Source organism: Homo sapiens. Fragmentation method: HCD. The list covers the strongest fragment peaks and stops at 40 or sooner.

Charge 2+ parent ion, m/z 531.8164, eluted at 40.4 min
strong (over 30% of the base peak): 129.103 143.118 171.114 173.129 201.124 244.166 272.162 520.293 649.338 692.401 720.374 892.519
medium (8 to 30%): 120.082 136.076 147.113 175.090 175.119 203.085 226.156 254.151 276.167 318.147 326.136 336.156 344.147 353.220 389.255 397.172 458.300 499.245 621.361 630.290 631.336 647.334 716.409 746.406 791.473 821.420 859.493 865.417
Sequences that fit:
- GITVAYTIPK [99%]
Modifications: none
Molecular formula: C50H83N11O14
Calculated monoisotopic mass: 1061.6121 Da
Precursor error: +5.8 ppm
Bonds covered: 7 of 9
Protein: Ubiquitin-like modifier-activating enzyme 5 (UBA5, Q9GZZ9)
Organism: Homo sapiens
Observed mass: 1061.618 Da
Order taken from the database: G1-I2, T7-I8
Peak annotations:
244.166  y2
692.401  y6
143.118  a2
173.129  TV-CO internal
171.114  b2
129.103  y1-H2O
272.162  b3
892.519  y8
201.124  TV internal
254.151  b3-H2O
621.361  y5
791.473  y7
136.076  imm Y
147.113  y1
318.147  AYT-H2O internal
226.156  y2-H2O
336.156  AYT internal
353.220  b4-H2O
458.300  y4